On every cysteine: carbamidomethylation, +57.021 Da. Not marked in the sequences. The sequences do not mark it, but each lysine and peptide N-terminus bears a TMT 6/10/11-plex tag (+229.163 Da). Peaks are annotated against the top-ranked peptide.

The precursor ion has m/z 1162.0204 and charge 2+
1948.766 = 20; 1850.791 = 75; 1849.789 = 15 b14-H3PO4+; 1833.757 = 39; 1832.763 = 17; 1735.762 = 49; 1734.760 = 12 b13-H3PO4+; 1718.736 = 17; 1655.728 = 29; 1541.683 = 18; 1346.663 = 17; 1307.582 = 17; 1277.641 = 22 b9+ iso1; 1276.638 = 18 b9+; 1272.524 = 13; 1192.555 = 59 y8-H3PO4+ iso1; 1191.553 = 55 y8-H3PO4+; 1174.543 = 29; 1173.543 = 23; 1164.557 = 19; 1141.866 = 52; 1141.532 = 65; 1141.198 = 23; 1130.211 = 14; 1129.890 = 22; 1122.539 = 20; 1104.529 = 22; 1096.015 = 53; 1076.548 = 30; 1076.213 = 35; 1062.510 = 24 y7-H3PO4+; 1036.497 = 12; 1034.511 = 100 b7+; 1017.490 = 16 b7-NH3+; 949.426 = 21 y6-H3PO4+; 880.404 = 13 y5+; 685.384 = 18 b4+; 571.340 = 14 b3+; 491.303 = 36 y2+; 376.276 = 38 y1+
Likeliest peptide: NNINSFDELS[Phospho]CNDDK - 99%
Theoretical neutral mass: 2322.0241 Da
Precursor error: +0.9 ppm
Matched intensity: 39%
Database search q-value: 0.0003
From protein: Protein phosphatase PPM11, putative (PF3D7_1208900, Q8I5V9)
Species: Plasmodium falciparum
Observed mass: 2322.026 Da
Residues whose order the peaks leave open: N1-I3, S5-D7, E8-L9, C11-D13

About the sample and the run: In terms of species, the sample is from Plasmodium falciparum 3D7. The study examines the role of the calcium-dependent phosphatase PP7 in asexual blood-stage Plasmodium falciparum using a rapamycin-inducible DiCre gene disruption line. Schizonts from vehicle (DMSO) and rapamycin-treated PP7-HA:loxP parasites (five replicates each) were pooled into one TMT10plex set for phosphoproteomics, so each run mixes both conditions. The sample: strain: 3D7 DiCre PP7-HA:loxP; material: schizonts (saponin-lysed parasite pellet); medium: RPMI 1640 with Albumax II in human erythrocytes; extract: SMOAC phosphopeptide enrichment, basic reversed-phase fractionation; tmt channels: vehicle (DMSO) vs rapamycin-induced PP7 disruption, 5 each; fraction: fraction 4. For digestion, trypsin was used. Mass spectrometer: Orbitrap Eclipse. Fragmentation method: CID.